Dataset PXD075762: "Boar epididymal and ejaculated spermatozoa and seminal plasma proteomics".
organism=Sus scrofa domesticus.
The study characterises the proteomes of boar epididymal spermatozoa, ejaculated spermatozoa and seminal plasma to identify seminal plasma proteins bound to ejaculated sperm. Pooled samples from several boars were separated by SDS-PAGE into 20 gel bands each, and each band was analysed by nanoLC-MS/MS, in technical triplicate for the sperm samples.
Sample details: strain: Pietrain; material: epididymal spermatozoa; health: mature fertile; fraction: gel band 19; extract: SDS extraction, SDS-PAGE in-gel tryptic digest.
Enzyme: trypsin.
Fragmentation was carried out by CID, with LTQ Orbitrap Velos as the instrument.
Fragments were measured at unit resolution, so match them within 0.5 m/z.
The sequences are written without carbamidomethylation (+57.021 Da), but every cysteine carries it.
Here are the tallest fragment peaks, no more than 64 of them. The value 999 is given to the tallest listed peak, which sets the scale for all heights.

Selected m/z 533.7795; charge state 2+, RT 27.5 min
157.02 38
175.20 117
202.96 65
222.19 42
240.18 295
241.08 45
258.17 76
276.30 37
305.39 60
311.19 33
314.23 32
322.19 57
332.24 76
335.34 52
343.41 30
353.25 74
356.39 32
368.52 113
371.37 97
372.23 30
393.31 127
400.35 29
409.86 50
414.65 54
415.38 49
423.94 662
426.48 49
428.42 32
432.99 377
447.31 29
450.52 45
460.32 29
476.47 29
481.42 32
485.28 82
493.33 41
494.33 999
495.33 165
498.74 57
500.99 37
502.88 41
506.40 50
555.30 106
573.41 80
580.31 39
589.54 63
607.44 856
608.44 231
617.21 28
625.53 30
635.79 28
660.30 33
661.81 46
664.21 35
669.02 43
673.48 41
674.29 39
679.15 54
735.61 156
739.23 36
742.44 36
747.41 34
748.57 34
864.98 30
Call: SDEKLTAFR
Estimated confidence: very strong, 99%
PTMs: none | Explained intensity: 64% | Bond coverage: 6 of 8 | Neutral mass: 1065.544 Da | Order not shown by the fragments: S1-D2, F8-R9
Labelled peaks: 322.19 -> y2, 393.31 -> y3, 494.33 -> y4, 607.44 -> y5, 735.61 -> y6, 368.52 -> y6++, 432.99 -> y7++, 332.24 -> b3, 460.32 -> b4, 573.41 -> b5, 423.94 -> y7-H2O++, 314.23 -> b3-H2O, 555.30 -> b5-H2O, 175.20 -> y1 or a2, 495.33 -> y4 iso1, 608.44 -> y5 iso1